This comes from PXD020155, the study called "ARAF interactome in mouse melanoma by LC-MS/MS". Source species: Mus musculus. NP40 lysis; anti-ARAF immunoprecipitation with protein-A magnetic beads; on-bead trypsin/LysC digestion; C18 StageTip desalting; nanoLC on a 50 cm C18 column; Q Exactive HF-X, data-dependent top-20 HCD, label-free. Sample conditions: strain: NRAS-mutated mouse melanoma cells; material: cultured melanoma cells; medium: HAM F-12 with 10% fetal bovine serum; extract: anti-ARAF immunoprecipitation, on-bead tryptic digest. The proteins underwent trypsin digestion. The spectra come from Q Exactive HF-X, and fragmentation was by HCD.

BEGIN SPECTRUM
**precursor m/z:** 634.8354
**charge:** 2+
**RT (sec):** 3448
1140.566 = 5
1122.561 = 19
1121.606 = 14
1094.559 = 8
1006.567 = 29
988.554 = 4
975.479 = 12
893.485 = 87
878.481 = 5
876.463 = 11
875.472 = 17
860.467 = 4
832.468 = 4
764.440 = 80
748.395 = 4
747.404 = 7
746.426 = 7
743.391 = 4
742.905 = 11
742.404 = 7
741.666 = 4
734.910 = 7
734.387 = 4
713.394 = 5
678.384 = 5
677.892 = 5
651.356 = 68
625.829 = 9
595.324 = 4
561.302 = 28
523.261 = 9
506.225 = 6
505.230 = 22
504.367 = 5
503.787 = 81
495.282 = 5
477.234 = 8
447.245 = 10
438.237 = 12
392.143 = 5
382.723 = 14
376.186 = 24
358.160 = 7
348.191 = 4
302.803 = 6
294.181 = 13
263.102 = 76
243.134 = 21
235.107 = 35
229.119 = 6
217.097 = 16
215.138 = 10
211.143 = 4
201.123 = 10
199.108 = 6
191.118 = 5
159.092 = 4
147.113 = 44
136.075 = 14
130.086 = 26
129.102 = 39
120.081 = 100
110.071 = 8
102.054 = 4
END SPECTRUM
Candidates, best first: {"FDIEIGRGSFK": 0.50, "FDIELGRGSFK": 0.50}
Leucine and isoleucine cannot be told apart here.
Neutral mass: 1267.656 Da
Matched peaks for the leading candidate:
147.113,y1+ +K
294.181,y2+ +F
438.237,y4+ +GS
651.356,y6+ +GR
764.440,y7+ +I
382.723,y7++
893.485,y8+ +E
447.245,y8++
1006.567,y9+ +I
503.787,y9++
561.302,y10++ +D
263.102,b2+ +FD
376.186,b3+ +I
505.230,b4+ +E
1122.561,b10+
129.102,y1-H2O+
130.086,y1-NH3+
746.426,y7-H2O+
875.472,y8-H2O+
876.463,y8-NH3+
988.554,y9-H2O+
235.107,a2+
348.191,a3+
477.234,a4+
1094.559,a10+
625.829,prec-H2O++
201.123,int DI-CO
215.138,int IE-CO
229.119,int DI
243.134,int IE
358.160,int DIE
102.054,Imm-E
120.081,Imm-F